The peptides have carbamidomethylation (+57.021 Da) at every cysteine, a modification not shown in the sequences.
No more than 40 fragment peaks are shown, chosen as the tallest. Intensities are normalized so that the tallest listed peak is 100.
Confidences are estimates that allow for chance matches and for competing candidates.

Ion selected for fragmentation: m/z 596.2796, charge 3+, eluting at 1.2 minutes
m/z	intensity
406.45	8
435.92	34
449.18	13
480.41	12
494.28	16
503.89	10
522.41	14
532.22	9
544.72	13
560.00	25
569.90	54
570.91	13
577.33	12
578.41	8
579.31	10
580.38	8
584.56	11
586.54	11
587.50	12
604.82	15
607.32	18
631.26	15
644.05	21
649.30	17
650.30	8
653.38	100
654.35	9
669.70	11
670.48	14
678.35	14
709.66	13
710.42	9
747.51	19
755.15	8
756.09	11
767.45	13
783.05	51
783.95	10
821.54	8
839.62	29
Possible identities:
1. ADYVSITDDEALEAFK: 0.90
Modified residues: none
Formula: C79H119N17O30
Theoretical neutral mass: 1785.8309 Da
Share of listed intensity explained: 25%
Backbone bonds with an ion: 6 of 15
Observed mass: 1785.817 Da
Matched peaks: y4 (494.28) | y5 (607.32) | y6 (678.35) | y10^2 (569.90) | b4 (449.18) | b6 (649.30) | b14^2 (747.51) | b6-H2O (631.26) | b6 13C (650.30)

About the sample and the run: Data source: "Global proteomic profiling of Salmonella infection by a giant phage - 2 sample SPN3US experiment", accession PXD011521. Enzyme used for proteolysis: trypsin. Data acquired on LTQ Orbitrap Velos. Fragment tolerance: 0.5 m/z.